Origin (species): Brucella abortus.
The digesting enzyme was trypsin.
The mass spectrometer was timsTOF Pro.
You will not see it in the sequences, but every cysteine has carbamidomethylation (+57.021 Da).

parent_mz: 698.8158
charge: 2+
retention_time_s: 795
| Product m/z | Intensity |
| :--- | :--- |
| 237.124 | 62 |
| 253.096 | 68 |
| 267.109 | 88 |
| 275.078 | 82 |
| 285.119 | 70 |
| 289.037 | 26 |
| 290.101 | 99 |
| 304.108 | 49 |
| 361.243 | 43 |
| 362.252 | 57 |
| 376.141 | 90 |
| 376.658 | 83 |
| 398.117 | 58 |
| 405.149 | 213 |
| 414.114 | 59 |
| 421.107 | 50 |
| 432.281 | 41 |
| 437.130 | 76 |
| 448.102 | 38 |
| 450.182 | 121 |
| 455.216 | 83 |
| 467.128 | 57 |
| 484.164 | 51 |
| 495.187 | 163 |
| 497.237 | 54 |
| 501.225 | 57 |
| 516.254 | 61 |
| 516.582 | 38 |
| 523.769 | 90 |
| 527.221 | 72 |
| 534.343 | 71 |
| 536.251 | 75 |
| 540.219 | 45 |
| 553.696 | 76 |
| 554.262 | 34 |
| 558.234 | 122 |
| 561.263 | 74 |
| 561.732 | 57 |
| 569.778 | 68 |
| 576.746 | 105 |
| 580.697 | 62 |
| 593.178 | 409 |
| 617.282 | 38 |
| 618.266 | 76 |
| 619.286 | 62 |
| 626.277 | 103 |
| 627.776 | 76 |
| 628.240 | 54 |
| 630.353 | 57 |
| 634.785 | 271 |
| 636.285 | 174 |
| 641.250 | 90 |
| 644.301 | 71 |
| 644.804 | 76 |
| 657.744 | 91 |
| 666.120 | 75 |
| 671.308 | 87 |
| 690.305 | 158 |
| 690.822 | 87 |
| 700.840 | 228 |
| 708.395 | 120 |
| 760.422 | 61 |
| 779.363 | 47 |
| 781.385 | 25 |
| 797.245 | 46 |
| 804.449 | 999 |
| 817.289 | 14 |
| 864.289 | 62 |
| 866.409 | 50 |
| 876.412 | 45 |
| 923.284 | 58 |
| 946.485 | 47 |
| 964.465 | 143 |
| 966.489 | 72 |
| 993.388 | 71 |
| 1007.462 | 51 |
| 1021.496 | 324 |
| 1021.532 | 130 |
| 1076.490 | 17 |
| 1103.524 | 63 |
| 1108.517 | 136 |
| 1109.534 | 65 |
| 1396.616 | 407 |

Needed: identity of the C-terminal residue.
Lysine, i.e. K.

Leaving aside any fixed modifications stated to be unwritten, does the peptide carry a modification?
No, none.

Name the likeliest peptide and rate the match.
* GACSGCPSSTATLK, probability 99%

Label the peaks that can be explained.
361.243 [y3], 432.281 [y4], 593.178 [b6], 626.277 [y12-NH3++], 634.785 [y12++], 690.305 [precursor-NH3++], 804.449 [y8], 864.289 [b9], 946.485 [y9-H2O], 964.465 [y9], 1021.496 [y10], 1108.517 [y11], 1396.616 [precursor]

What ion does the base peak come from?
What appears at m/z 804.449 is y8, namely the last 8 residues (PSSTATLK), charge 1+.

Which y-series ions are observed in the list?
y3, y4, y8, y9, y10, y11 and y12.

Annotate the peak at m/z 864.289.
For m/z 864.289, the assignment is b9: the first 9 residues (GACSGCPSS), charge 1+.

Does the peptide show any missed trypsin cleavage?
No, none.